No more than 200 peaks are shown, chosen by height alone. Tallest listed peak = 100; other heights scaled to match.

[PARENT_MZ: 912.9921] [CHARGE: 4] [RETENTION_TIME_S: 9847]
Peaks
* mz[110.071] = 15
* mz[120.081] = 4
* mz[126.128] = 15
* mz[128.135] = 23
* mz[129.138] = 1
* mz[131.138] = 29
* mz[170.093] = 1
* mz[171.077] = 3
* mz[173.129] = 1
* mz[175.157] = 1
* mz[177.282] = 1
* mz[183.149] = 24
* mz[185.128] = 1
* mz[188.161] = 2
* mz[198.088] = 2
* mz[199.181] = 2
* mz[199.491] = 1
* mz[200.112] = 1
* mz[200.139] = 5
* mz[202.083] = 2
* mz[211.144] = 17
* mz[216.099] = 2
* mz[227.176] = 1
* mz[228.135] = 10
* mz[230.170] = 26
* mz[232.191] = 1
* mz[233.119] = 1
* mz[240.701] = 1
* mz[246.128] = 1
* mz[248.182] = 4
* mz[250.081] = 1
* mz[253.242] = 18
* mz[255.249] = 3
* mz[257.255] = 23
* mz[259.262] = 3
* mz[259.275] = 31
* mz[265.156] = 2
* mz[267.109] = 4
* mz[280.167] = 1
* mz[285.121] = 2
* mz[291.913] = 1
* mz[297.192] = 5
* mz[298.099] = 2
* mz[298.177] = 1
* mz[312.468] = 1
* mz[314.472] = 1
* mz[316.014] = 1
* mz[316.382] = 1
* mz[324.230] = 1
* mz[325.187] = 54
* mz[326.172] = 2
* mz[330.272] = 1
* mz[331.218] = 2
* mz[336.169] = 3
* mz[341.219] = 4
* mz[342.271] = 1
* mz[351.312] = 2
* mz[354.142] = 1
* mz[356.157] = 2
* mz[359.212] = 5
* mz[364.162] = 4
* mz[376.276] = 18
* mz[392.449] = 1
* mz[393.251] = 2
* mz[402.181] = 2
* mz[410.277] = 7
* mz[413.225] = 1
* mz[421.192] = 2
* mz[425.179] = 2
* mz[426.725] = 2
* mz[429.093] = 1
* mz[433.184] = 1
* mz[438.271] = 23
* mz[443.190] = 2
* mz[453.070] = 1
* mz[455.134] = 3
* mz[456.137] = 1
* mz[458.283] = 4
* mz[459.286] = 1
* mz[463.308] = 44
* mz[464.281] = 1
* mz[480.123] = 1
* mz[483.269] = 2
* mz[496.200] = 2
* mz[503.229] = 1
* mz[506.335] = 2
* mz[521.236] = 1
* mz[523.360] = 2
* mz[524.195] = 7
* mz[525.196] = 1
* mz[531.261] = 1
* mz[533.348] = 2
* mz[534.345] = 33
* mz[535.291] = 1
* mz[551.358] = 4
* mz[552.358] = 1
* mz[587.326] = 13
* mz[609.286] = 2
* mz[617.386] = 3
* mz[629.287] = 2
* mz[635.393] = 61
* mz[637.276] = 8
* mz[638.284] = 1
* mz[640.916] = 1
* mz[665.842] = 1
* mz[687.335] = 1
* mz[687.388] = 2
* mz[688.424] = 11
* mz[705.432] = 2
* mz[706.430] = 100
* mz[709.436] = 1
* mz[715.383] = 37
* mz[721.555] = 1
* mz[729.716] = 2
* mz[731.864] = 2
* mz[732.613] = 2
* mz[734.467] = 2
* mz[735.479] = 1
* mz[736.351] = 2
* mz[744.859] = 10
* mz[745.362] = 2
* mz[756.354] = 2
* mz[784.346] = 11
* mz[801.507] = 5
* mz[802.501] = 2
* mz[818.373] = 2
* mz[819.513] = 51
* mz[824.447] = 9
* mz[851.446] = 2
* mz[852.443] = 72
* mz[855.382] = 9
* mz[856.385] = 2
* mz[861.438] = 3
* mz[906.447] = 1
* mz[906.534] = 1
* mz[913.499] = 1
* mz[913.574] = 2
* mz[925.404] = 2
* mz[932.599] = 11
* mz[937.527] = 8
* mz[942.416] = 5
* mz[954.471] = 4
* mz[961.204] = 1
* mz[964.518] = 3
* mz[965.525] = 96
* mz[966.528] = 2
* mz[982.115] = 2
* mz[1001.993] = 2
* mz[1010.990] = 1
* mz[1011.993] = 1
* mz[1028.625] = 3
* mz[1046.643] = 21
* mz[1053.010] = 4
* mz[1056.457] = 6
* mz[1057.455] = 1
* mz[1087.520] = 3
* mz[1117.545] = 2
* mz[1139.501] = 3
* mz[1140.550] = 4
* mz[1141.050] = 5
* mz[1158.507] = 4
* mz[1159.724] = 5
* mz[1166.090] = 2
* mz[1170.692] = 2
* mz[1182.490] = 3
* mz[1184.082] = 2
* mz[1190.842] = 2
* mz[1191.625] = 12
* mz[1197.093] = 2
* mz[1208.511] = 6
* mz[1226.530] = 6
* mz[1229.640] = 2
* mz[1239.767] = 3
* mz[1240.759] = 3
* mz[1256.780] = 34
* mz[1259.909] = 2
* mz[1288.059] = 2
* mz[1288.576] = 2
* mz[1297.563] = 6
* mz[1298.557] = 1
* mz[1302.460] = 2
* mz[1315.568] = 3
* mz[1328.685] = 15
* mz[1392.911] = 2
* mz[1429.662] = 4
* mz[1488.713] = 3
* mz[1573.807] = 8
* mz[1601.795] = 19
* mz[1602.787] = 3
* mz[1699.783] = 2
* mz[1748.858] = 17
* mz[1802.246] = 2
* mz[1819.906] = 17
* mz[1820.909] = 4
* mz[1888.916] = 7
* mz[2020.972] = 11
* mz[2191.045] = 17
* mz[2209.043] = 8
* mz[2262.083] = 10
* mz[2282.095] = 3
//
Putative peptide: (+229.16)-EVEQHIPEHC(+57.02)IFASNTSALPINLIATASK(+229.16)
Certainty: 99%
Monoisotopic mass: 3647.9387 Da
Intensity explained: 79%
Bond coverage: 25 of 28
Protein: Trifunctional enzyme subunit alpha, mitochondrial (MGAL_10B033388, A0A8B6CMG1)
Residues: 462-490
Precursor neutral mass: 3647.939 Da
Residues the ladder does not order: P7-E8, S14-N15, T16-S17
Marked peaks: [(706.430, "y5"), (965.525, "b6"), (852.443, "b5"), (635.393, "y4"), (325.187, "internal PIN"), (819.513, "y6"), (463.308, "y2"), (715.383, "b4"), (1256.780, "y10"), (534.345, "y3"), (131.138, "tag reporter"), (230.170, "whole tag"), (183.149, "internal IP-CO"), (438.271, "internal LPIN"), (128.135, "tag reporter"), (1046.643, "y8"), (1601.795, "b11"), (376.276, "y1"), (211.144, "internal IP"), (1748.858, "b12"), (2191.045, "b17-H2O"), (1819.906, "b13"), (126.128, "tag reporter"), (110.071, "imm H"), (1328.685, "b9"), (587.326, "b3"), (1191.625, "b8"), (2020.972, "b15"), (688.424, "y5-H2O"), (932.599, "y7"), (784.346, "internal PEHC(+57.02)IF"), (228.135, "internal IN"), (2262.083, "b18-H2O"), (744.859, "b10++"), (824.447, "a5"), (637.276, "internal PEHC(+57.02)I"), (937.527, "a6"), (1573.807, "a11"), (2209.043, "b17"), (524.195, "internal PEHC(+57.02)"), (1888.916, "b14-H2O"), (359.212, "b1"), (1159.724, "y9"), (200.139, "internal IN-CO"), (1141.050, "b18++ iso1"), (801.507, "y6-H2O"), (1140.550, "b18++"), (458.283, "b2"), (551.358, "internal PINLI"), (120.081, "imm F"), (1820.909, "b13 iso1"), (364.162, "internal PEH"), (267.109, "internal EH"), (341.219, "internal INL"), (1053.010, "b16-NH3++"), (617.386, "y4-H2O"), (1028.625, "y8-H2O"), (1602.787, "b11 iso1"), (1488.713, "b10"), (736.351, "b10-NH3++"), (1197.093, "b19++"), (198.088, "internal NT-H2O"), (483.269, "b6++"), (298.099, "internal HC(+57.02)"), (202.083, "internal SN"), (966.528, "b6 iso1"), (216.099, "internal NT"), (745.362, "b10++ iso1"), (1001.993, "b15-H2O++"), (426.725, "b5++"), (687.388, "a4"), (331.218, "a1"), (421.192, "internal C(+57.02)IF"), (199.181, "internal LI-CO"), (129.138, "tag reporter"), (227.176, "internal LI"), (906.534, "y16-H2O++"), (1010.990, "b15++"), (552.358, "internal PINLI iso1"), (525.196, "internal PEHC(+57.02) iso1"), (459.286, "b2 iso1"), (185.128, "internal AL"), (324.230, "internal LPI"), (638.284, "internal PEHC(+57.02)I iso1")]

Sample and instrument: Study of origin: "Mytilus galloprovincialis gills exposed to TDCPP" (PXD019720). Source species: Mytilus galloprovincialis. Conditions of this sample: run type: fraction series; material: gills; mixed conditions: control, solvent control (acetone) and TDCPP 10 µg/L at 7 and 28 days; extract: high pH reversed-phase peptide fraction; fraction: fraction 7. The protease used was trypsin. The experiment used LTQ Orbitrap Elite as its mass spectrometer.